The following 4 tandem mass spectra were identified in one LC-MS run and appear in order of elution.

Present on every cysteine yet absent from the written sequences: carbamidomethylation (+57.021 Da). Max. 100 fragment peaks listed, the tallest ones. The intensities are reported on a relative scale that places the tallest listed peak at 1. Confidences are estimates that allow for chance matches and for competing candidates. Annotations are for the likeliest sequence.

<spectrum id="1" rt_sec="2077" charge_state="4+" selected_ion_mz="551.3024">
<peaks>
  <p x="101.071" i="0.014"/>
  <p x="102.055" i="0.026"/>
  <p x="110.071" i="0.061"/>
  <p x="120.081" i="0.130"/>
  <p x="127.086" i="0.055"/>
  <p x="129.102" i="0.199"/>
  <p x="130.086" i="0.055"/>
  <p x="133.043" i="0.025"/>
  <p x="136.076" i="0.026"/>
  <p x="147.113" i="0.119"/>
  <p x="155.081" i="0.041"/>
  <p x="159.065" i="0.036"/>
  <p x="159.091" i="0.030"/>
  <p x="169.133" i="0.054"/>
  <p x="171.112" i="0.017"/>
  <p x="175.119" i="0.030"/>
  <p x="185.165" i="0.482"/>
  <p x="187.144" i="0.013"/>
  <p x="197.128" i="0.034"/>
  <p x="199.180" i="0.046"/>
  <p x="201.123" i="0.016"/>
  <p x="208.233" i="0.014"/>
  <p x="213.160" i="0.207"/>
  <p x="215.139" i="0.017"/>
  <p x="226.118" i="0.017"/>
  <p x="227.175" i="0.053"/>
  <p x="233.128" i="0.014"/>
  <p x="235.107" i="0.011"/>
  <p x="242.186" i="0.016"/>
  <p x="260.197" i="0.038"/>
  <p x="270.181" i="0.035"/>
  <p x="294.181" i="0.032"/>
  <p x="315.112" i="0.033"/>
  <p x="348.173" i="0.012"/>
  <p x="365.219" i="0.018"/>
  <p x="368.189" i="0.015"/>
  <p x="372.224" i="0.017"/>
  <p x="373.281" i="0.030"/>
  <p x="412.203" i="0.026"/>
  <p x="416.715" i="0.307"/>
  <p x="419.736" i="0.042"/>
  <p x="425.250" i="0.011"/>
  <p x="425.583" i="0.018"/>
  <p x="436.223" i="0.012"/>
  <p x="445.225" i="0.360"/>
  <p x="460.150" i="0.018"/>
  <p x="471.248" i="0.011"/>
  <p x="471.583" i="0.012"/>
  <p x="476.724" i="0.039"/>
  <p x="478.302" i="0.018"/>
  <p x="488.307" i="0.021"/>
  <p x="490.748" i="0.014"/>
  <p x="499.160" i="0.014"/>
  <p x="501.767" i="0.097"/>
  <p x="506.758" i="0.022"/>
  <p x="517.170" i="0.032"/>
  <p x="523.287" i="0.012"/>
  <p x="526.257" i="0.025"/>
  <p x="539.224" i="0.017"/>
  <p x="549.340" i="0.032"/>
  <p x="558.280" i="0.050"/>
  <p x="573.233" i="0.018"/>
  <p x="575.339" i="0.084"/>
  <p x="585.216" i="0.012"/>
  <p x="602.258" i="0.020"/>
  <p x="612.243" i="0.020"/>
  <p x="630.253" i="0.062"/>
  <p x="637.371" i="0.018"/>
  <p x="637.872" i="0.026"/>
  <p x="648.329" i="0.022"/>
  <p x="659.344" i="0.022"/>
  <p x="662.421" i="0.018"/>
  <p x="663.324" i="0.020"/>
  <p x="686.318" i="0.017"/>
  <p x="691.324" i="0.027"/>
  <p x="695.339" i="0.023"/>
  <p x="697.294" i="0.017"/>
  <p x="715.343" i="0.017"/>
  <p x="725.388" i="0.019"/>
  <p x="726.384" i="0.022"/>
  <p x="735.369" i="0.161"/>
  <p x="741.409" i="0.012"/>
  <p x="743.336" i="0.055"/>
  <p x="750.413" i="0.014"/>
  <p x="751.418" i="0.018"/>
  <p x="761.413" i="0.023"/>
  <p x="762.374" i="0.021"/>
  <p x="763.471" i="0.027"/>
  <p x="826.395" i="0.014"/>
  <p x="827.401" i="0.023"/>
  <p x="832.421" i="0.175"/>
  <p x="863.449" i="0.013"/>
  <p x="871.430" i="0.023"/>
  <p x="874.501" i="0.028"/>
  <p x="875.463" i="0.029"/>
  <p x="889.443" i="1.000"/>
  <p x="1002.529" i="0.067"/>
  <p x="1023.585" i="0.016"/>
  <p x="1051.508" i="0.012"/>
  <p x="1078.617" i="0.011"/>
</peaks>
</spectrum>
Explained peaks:
| m/z | ion |
|---|---|
| 101.071 | Q immonium |
| 102.055 | E immonium |
| 110.071 | H immonium |
| 120.081 | F immonium |
| 129.102 | y1-H2O |
| 130.086 | y1-NH3 |
| 133.043 | C(cam) immonium |
| 136.076 | Y immonium |
| 147.113 | y1 |
| 294.181 | y2 |
| 348.173 | b5++ |
| 365.219 | y3 |
| 412.203 | b6++ |
| 476.724 | b7++ |
| 478.302 | y4 |
| 526.257 | b8++ |
| 549.340 | y5 |
| 558.280 | b4 |
| 662.421 | y6 |
| 695.339 | b5 |
| 762.374 | b12-NH3++ |
| 763.471 | y7 |
| 1023.585 | y9 |
| 1051.508 | b8 |
Sequence: RCLQHQEVKPYTLALAFK
Assignment confidence: good
Mods: only the fixed ones
Calculated monoisotopic mass: 2201.1779 Da
Error: +1.2 ppm
Cleavages seen: 13 of 17
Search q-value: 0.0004
From protein: 5-formyltetrahydrofolate cyclo-ligase (MTHFS, P49914)
Position in protein: 159-176

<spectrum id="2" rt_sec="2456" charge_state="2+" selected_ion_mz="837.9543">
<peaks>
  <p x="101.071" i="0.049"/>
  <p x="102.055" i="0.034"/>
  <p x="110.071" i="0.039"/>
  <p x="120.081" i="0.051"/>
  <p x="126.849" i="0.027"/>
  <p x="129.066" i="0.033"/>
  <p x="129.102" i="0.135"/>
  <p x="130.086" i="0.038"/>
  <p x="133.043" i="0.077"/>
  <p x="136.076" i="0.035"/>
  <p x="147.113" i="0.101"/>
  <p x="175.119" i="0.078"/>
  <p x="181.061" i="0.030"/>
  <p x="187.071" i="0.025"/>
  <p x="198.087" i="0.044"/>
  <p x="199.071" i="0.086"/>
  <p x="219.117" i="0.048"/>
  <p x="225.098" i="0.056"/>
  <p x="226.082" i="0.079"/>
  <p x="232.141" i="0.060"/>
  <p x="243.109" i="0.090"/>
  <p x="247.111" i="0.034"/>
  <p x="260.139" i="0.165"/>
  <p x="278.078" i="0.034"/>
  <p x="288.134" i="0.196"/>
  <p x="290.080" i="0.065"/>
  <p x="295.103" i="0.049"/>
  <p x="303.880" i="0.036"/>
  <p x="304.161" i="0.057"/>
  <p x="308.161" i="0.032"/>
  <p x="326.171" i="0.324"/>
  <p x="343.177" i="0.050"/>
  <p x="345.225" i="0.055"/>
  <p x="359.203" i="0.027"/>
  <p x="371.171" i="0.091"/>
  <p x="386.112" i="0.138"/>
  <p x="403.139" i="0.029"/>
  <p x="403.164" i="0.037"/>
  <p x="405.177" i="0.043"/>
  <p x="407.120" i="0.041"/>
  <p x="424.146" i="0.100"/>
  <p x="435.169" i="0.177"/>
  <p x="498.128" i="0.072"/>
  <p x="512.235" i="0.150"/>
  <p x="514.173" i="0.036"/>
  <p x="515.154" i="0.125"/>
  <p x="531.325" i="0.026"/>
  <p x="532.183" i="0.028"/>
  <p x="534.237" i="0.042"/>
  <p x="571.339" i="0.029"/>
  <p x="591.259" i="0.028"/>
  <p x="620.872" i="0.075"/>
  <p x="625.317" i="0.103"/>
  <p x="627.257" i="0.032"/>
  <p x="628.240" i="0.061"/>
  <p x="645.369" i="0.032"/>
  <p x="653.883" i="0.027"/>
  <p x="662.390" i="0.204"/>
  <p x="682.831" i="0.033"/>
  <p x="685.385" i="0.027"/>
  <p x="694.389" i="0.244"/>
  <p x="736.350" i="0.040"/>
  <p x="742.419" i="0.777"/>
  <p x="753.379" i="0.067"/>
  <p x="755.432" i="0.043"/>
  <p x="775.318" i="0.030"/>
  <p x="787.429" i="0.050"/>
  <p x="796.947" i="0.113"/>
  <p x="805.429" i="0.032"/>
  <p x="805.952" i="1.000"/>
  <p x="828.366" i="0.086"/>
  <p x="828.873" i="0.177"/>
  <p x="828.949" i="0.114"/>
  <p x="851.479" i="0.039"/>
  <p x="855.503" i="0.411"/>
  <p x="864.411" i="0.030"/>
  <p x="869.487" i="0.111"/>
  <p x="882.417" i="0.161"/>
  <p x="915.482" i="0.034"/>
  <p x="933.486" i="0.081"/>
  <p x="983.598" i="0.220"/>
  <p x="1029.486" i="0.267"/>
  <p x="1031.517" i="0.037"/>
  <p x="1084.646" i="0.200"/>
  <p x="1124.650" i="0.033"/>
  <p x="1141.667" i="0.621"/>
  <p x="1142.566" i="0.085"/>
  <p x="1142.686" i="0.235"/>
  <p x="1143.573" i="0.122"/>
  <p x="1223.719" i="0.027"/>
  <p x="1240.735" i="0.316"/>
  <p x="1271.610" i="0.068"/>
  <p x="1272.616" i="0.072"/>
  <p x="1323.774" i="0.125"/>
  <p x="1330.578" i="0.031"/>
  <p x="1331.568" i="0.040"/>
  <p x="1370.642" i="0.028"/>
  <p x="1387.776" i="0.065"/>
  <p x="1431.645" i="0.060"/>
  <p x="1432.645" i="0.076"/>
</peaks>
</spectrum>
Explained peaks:
| m/z | ion |
|---|---|
| 175.119 | y1 |
| 232.141 | y2 |
| 260.139 | a2 |
| 288.134 | b2 |
| 345.225 | y3 |
| 371.171 | b3-CH4SO |
| 405.177 | int M[Oxidation]VGT |
| 435.169 | b3 |
| 531.325 | y5 |
| 534.237 | b4 |
| 571.339 | y11++ |
| 591.259 | b5 |
| 620.872 | y12++ |
| 645.369 | y6 |
| 662.390 | y13-CH4SO++ |
| 685.385 | y13-H2O++ |
| 694.389 | y13++ |
| 742.419 | y7 |
| 755.432 | y14-CH4SO++ |
| 787.429 | y14++ |
| 805.952 | precursor-CH4SO++ |
| 828.949 | precursor-H2O++ |
| 855.503 | y8 |
| 869.487 | b8-CH4SO |
| 915.482 | b8-H2O |
| 933.486 | b8 |
| 983.598 | y9 |
| 1084.646 | y10 |
| 1124.650 | y11-NH3 |
| 1141.667 | y11 |
| 1223.719 | y12-NH3 |
| 1240.735 | y12 |
| 1323.774 | y13-CH4SO |
| 1387.776 | y13 |
Sequence: TWM[Oxidation]VGTKLPNSVLGR
Assignment confidence: firm
Mods: oxidation on M3
Calculated monoisotopic mass: 1673.8923 Da
Error: +1.0 ppm
Cleavages seen: 13 of 14
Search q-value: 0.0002
From protein: EH domain-containing protein 2 (EHD2, Q9NZN4)
Position in protein: 474-488

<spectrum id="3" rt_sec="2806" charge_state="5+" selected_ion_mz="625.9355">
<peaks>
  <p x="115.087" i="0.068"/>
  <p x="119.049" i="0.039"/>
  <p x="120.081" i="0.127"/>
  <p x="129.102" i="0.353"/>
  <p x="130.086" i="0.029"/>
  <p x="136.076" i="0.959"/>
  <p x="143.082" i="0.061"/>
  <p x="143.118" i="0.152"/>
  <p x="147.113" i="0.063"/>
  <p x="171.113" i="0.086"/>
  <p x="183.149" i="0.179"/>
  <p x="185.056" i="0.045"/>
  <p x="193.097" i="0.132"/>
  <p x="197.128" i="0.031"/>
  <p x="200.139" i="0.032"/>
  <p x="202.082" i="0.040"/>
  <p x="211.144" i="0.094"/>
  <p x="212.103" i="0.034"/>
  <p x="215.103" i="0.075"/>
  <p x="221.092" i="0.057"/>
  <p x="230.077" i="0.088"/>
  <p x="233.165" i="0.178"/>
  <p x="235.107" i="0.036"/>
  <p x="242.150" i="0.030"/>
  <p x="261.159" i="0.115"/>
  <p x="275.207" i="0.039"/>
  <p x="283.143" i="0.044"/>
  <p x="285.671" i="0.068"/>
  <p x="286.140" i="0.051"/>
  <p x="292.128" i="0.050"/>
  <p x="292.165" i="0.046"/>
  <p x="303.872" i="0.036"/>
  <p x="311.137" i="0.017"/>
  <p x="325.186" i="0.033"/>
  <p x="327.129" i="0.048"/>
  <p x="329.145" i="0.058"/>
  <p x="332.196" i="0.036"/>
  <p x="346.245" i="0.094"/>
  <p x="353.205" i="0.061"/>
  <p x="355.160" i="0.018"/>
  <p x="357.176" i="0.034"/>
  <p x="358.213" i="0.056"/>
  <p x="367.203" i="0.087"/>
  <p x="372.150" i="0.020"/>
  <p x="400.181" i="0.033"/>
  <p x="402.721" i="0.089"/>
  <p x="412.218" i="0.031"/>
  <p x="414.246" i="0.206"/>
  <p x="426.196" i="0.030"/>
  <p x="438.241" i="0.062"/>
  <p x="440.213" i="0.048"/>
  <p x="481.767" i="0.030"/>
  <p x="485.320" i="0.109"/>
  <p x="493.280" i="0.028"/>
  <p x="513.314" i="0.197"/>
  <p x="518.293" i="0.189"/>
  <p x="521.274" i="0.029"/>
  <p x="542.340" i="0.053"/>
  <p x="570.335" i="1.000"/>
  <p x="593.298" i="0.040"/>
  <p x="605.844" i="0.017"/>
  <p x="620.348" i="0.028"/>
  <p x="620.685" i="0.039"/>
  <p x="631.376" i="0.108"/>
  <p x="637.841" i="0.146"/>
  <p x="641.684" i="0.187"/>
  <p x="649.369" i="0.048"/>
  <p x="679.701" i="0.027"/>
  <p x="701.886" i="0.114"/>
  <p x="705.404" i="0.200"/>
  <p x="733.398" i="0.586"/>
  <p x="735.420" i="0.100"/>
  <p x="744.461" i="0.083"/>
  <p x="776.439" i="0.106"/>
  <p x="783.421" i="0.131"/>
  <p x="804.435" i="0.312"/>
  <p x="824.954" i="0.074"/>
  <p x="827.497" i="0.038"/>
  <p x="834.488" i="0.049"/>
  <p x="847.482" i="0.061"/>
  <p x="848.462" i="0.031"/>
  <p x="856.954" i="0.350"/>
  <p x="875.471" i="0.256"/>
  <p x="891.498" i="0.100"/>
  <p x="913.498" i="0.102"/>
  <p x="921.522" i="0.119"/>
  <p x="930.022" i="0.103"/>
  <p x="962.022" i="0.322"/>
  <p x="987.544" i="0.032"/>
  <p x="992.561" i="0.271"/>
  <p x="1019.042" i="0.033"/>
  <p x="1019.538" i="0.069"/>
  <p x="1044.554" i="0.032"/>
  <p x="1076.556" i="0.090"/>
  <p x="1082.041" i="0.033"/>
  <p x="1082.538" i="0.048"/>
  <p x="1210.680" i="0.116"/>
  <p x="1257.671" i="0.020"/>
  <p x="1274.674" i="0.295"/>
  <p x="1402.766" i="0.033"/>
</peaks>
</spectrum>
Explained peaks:
| m/z | ion |
|---|---|
| 115.087 | int AA-CO |
| 120.081 | F immonium |
| 129.102 | y1-H2O |
| 130.086 | y1-NH3 |
| 136.076 | Y immonium |
| 143.082 | int AA |
| 143.118 | int LG-CO |
| 147.113 | y1 |
| 171.113 | int LG |
| 183.149 | int PI-CO |
| 193.097 | int GY-CO |
| 200.139 | int AK |
| 202.082 | int DN-CO |
| 211.144 | int PI |
| 212.103 | int NP |
| 215.103 | int VD |
| 221.092 | int GY |
| 230.077 | int DN |
| 235.107 | int YA |
| 242.150 | int AAV |
| 275.207 | y2 |
| 283.143 | int FY-CO |
| 285.671 | b6++ |
| 286.140 | int AVD |
| 292.128 | int GYA |
| 292.165 | int YK |
| 311.137 | int FY |
| 325.186 | int NPI |
| 327.129 | int DNP |
| 329.145 | int VDN |
| 346.245 | y3 |
| 357.176 | int AAVD |
| 358.213 | int PIF |
| 367.203 | b7++ |
| 400.181 | int AVDN |
| 402.721 | b8++ |
| 414.246 | b4 |
| 426.196 | int VDNP |
| 438.241 | b9++ |
| 440.213 | int DNPI |
| 481.767 | y9++ |
| 485.320 | a5 |
| 513.314 | b5 |
| 518.293 | y5 |
| 521.274 | int PIFY |
| 542.340 | a6 |
| 570.335 | b6 |
| 593.298 | b12-H2O++ |
| 605.844 | y12-CH4SO++ |
| 631.376 | y6 |
| 637.841 | y12++ |
| 641.684 | y17+++ |
| 649.369 | int PIFYK |
| 679.701 | y18+++ |
| 701.886 | y13++ |
| 705.404 | a7 |
| 733.398 | b7 |
| 744.461 | y7 |
| 776.439 | a8 |
| 783.421 | y14++ |
| 804.435 | b8 |
| 824.954 | y15-CH4SO++ |
| 827.497 | y8-CH4SO |
| 847.482 | a9 |
| 856.954 | y15++ |
| 875.471 | b9 |
| 891.498 | y8 |
| 913.498 | y16++ |
| 930.022 | y17-CH4SO++ |
| 962.022 | y17++ |
| 1019.042 | y18++ |
| 1019.538 | y18++ 13C |
| 1044.554 | y19-CH4SO++ |
| 1076.556 | y19++ |
| 1210.680 | y12-CH4SO |
| 1274.674 | y12 |
| 1402.766 | y13 |
Sequence: RSLGVGYAAVDNPIFYKPNTAM[Oxidation]LLGDAKK
Assignment confidence: firm
Mods: oxidation on M22
Calculated monoisotopic mass: 3124.6379 Da
Error: +1.0 ppm
Cleavages seen: 22 of 28
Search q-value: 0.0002
From protein: NAD(P) transhydrogenase, mitochondrial (NNT, Q13423)
Position in protein: 1043-1071
Probably co-isolated: FLASVSTVLTSK [z=2] - b2 261.159, b3 332.196, y7 735.420, y8 834.488, y9 921.522, y10 992.561

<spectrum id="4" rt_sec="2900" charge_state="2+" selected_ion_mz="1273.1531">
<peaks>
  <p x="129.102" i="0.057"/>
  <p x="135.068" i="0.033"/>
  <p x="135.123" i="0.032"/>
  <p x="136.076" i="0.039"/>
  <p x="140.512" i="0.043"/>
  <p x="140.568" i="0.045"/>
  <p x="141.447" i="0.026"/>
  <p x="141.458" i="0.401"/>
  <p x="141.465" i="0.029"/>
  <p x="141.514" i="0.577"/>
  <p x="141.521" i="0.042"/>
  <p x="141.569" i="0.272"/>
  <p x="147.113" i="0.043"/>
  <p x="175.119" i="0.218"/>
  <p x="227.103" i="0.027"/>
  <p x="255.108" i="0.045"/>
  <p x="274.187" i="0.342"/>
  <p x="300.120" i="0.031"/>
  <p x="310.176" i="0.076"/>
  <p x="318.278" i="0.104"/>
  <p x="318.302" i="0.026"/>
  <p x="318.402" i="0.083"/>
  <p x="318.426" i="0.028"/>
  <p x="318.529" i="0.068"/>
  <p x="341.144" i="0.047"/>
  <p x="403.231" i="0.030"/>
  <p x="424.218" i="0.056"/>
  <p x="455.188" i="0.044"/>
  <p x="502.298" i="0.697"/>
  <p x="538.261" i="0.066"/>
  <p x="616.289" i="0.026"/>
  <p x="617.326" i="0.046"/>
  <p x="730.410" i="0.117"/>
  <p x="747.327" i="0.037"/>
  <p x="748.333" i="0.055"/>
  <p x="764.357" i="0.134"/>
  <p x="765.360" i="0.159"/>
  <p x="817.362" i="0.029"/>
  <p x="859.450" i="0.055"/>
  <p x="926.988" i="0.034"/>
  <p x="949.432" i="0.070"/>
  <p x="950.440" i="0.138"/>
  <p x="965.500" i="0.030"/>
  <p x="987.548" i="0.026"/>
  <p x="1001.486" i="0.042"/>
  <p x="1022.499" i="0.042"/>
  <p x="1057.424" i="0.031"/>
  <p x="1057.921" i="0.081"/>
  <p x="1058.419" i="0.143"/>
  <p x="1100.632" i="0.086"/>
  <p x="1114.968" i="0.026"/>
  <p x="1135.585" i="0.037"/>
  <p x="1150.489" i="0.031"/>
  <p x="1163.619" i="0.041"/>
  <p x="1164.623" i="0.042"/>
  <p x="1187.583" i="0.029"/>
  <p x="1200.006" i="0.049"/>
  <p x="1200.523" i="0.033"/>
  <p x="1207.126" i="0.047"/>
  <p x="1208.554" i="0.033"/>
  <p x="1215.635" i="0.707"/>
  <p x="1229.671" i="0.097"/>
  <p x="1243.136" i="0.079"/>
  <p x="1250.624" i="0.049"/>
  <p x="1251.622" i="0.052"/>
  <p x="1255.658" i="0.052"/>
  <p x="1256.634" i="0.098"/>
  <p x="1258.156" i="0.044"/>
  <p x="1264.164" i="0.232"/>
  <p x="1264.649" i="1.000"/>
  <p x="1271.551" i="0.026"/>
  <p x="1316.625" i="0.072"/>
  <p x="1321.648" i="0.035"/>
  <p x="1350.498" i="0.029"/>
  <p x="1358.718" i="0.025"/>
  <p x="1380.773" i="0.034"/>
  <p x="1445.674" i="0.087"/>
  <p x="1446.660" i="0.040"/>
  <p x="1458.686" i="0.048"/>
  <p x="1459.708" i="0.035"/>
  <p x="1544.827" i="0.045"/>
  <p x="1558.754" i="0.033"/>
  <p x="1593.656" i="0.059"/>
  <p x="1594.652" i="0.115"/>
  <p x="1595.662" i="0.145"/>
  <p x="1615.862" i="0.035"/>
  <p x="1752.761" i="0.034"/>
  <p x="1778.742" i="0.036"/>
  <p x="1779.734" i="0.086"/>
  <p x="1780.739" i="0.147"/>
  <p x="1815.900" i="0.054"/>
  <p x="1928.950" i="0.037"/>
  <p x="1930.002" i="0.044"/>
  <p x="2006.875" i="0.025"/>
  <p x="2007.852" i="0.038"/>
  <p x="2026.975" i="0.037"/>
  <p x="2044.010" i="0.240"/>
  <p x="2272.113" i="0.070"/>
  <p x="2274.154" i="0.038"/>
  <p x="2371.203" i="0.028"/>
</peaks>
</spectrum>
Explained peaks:
| m/z | ion |
|---|---|
| 175.119 | y1 |
| 255.108 | b2-NH3 |
| 274.187 | y2 |
| 403.231 | y3 |
| 502.298 | y4 |
| 616.289 | b5 |
| 617.326 | y5 |
| 730.410 | y6 |
| 817.362 | b7 |
| 859.450 | y7 |
| 965.500 | y17++ |
| 987.548 | y8 |
| 1001.486 | b9 |
| 1022.499 | b18++ |
| 1100.632 | y9 |
| 1187.583 | b11 |
| 1207.126 | y21-NH3++ |
| 1215.635 | y21++ |
| 1229.671 | y10 |
| 1264.649 | precursor-NH3++ |
| 1316.625 | b12 |
| 1358.718 | y11 |
| 1445.674 | b13 |
| 1544.827 | y13 |
| 1558.754 | b14 |
| 1615.862 | y14 |
| 1815.900 | b16 |
| 1928.950 | b17 |
| 1930.002 | y17 |
| 2026.975 | b18-NH3 |
| 2044.010 | b18 |
| 2272.113 | b20 |
| 2274.154 | y20 |
| 2371.203 | b21 |
Sequence: DRMVNSNLASVEELKEIDVEVR
Assignment confidence: firm
Mods: none
Calculated monoisotopic mass: 2544.2854 Da
Error: +2.5 ppm
Cleavages seen: 17 of 21
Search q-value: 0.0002
From protein: Pyruvate dehydrogenase E1 component subunit alpha, somatic form, mitochondrial (PDHA1, P08559)
Position in protein: 322-343

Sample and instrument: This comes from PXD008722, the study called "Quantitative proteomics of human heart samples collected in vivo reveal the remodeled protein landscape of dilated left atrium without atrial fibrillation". The material is from Homo sapiens. Sample details: material: right atrium biopsy; clinical group: mitral valve regurgitation; fraction: 6. Digested with trypsin. The peptide ions were fragmented by HCD; the mass spectrometer was Q Exactive.